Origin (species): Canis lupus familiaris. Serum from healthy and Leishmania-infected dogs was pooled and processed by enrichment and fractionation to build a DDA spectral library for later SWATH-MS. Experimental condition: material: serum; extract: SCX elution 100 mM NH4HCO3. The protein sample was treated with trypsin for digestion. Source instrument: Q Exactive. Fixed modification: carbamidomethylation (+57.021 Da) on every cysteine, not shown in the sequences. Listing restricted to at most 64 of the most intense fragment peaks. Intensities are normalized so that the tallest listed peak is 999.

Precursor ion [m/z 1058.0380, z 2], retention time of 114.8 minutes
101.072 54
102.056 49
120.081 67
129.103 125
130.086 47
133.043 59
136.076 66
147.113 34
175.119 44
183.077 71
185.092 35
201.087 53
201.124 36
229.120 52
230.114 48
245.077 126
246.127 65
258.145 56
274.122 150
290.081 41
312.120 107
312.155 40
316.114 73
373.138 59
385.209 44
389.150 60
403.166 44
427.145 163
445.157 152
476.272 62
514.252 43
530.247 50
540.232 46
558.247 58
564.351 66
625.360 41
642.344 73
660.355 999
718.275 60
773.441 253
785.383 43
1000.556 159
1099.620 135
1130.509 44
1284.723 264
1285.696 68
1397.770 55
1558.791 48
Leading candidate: EAEDICIGQVNILPSSIEK, 0.99
Molecular formula: C90H151N23O33S | Monoisotopic mass: 2114.0565 Da | Matched intensity: 83% | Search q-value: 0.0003 | Protein's organism: Canis lupus | Observed mass: 2114.061 Da | Order taken from the database: E1-A2, E3-D4, G8-Q9, N11-I12, P14-S15, S16-E18
Peak assignments:
immonium Q 101.072
a_1 102.056
y_1-H2O 129.103
y_1-NH3 130.086
immonium C(cam) 133.043
y_1 147.113
b_2-H2O 183.077
internal-PS 185.092
b_2 201.087
internal-SI 201.124
internal-DI 229.120
internal-ED 245.077
internal-IC-CO 246.127
y_2-H2O 258.145
internal-IC 274.122
b_3-H2O 312.120
internal-AED 316.114
internal-LPSS 385.209
internal-DIC 389.150
b_4-H2O 427.145
b_4 445.157
y_4 476.272
internal-PSSIE 514.252
a_5 530.247
b_5-H2O 540.232
b_5 558.247
y_6-H2O 642.344
y_6 660.355
b_6 718.275
y_7 773.441
y_9 1000.556
y_10 1099.620
y_12 1284.723